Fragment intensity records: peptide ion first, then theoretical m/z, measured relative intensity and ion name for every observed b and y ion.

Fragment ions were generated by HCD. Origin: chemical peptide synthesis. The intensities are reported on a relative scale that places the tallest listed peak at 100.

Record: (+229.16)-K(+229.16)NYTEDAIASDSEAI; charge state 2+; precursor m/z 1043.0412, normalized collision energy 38
- 132.102  4 [y1]
- 203.139  4 [y2]
- 587.428  7 [b1]
- 640.848  100 [b7^2]
- 697.390  40 [b8^2]
- 701.471  4 [b2]
- 732.909  23 [b9^2]
- 776.425  4 [b10^2]
- 833.938  19 [b11^2]
- 864.534  3 [b3]
- 877.454  4 [b12^2]
- 941.975  3 [b13^2]
- 965.582  3 [b4]
- 1094.625  3 [b5]
- 1209.652  17 [b6]
- 1280.689  13 [b7]
- 1393.773  4 [b8]
- 1464.810  3 [b9]

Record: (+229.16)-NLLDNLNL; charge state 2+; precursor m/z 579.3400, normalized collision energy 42
- 132.102  9 [y1]
- 246.145  8 [y2]
- 344.213  41 [b1]
- 457.297  86 [b2]
- 570.381  34 [b3]
- 685.408  100 [b4]
- 799.451  71 [b5]
- 912.535  4 [b6]

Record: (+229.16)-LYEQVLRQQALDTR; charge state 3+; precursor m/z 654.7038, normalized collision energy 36
- 175.119  9 [y1]
- 276.167  100 [y2]
- 343.254  7 [b1]
- 391.194  1 [y3]
- 506.318  4 [b2]
- 566.340  3 [b7^2]
- 575.315  2 [y5]
- 630.369  1 [b8^2]
- 635.360  7 [b3]
- 664.376  2 [y11^2]
- 694.398  4 [b9^2]
- 703.373  2 [y6]
- 729.917  5 [b10^2]
- 763.419  7 [b4]
- 786.459  3 [b11^2]
- 810.429  2 [y13^2]
- 831.432  2 [y7]
- 843.972  31 [b12^2]
- 862.487  4 [b5]
- 975.571  2 [b6]